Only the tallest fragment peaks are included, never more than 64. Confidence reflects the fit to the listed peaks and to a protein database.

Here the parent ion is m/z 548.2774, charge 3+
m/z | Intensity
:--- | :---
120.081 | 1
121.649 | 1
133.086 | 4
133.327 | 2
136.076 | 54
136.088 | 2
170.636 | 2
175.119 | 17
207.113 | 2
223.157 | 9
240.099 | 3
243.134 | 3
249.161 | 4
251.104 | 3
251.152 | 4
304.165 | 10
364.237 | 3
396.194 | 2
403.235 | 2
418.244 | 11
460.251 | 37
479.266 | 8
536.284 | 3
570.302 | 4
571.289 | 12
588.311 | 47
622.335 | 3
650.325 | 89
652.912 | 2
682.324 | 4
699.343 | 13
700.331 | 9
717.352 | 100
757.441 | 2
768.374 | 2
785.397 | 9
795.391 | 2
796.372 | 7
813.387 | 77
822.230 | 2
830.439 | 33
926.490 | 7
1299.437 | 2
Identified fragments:
175.119	y1
304.165	y2
403.235	y3
460.251	y4
588.311	y5
717.352	y6
830.439	y7
251.152	b2
364.237	b3
479.266	b4
536.284	b5
650.325	b6
813.387	b7
926.490	b8
570.302	y5-H2O
571.289	y5-NH3
699.343	y6-H2O
700.331	y6-NH3
795.391	b7-H2O
796.372	b7-NH3
223.157	a2
622.335	a6
785.397	a7
243.134	internal LE
136.076	immonium Y
Match: HILDGNYLEQGVER
Match probability: 99%
Alternative assignments: none in contention
Elemental formula: C71H111N21O24
Monoisotopic mass: 1641.8111 Da
Precursor error: -0.4 ppm
Intensity explained: 92%
Backbone bonds with an ion: 12 of 13
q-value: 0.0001
Precursor neutral mass: 1641.810 Da
Residues whose order the peaks leave open: H1-I2

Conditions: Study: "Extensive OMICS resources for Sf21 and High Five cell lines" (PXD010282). Organisms in this study: Spodoptera frugiperda and Trichoplusia ni. The sample: strain: High Five; material: cells; extract: tryptic peptides, high pH reversed-phase prefractionated; method: MaxQuant Andromeda peak list, HCD FTMS. The peptides result from digestion with trypsin. The software merged each recognised isotope cluster into one peak at charge 1.